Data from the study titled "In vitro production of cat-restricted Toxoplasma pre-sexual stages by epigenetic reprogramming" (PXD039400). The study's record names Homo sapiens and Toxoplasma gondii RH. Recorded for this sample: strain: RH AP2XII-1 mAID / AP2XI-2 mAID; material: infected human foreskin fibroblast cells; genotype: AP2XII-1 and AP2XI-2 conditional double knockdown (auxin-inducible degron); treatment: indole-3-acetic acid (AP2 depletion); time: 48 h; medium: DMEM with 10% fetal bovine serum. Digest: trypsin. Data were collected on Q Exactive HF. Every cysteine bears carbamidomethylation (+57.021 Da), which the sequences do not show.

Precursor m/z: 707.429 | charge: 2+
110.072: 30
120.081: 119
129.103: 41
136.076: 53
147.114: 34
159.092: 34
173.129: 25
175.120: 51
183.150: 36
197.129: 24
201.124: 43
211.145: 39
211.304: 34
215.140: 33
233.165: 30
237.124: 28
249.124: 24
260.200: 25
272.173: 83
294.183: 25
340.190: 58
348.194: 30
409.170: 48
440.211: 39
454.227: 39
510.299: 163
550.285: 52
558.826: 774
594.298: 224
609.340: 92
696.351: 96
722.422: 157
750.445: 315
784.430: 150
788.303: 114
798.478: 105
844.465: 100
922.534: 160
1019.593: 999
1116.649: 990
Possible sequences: {"LALPPSLLSYLAR": "very high"}
Elemental formula: C67H112N16O17; Monoisotopic mass: 1412.8391 Da; Bond coverage: 6 of 12; Source protein: Uncharacterized protein (BN1205_098830, A0A125YM39); Position in protein: 284-296; Species: Toxoplasma gondii; Measured neutral mass: 1412.843 Da; Order not shown by the fragments: L1-L3, S6-L7, S9-A12
Ions assigned: 136.076 = imm(Y); 173.129 = internal SL-CO; 175.120 = y1; 183.150 = internal LP-CO; 201.124 = internal SL; 211.145 = internal LP; 348.194 = internal YLA; 510.299 = y9(2+); 558.826 = y10(2+); 609.340 = y5; 722.422 = y6; 922.534 = y8; 1019.593 = y9; 1116.649 = y10